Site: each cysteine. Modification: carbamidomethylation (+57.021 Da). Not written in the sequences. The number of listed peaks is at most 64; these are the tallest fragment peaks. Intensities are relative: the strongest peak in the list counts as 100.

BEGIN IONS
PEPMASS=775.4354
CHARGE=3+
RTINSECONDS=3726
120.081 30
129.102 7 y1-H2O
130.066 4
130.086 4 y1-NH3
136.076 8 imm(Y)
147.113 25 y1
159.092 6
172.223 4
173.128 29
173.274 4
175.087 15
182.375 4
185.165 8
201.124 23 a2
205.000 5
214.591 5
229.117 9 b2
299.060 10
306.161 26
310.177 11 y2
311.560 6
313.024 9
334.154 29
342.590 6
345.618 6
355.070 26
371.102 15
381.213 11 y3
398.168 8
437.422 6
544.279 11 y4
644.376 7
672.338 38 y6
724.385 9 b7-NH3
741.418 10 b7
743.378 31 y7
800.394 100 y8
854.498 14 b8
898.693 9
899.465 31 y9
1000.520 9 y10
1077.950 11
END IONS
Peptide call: IDNSVLVLIVGLSTVGAGAYAYK isolated at M+1
Chance of being right: 0.90
Molecular formula: C107H175N25O32 | Share of listed intensity explained: 55% | Taxon: Homo sapiens | Observed mass: 2323.284 Da (M+1 peak)

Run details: The sample under study is from Homo sapiens. Enzyme used for proteolysis: trypsin. Ions fragmented via HCD.